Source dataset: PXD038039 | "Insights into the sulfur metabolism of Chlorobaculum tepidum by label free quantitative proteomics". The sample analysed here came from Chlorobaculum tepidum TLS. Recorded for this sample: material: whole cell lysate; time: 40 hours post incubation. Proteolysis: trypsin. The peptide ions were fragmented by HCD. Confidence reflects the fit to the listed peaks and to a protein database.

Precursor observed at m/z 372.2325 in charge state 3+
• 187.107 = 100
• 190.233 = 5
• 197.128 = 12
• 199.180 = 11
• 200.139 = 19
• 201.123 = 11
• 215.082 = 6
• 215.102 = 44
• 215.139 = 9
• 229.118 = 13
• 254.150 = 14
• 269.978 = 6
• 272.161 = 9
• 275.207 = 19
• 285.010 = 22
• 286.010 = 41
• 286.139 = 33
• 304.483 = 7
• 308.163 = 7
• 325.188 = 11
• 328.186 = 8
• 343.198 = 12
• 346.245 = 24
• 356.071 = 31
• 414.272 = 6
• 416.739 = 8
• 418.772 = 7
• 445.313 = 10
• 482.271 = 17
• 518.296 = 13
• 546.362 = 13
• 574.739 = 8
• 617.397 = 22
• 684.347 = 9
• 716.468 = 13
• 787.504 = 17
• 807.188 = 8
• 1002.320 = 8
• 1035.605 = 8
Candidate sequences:
#1 IDVAVATVAKK - 99%
Modifications: none | Intensity explained: 34% | Bonds covered: 8 of 10 | Organism: Chlorobaculum tepidum | Precursor neutral mass: 1113.676 Da
Marked peaks: 275.207 y2 +KK, 346.245 y3 +A, 445.313 y4 +V, 546.362 y5 +T, 617.397 y6 +A, 716.468 y7 +V, 787.504 y8 +A, 229.118 b2 +ID, 328.186 b3 +V, 201.123 a2, 254.150 int VAT-H2O, 272.161 int VAT, 286.139 int DVA, 343.198 int AVAT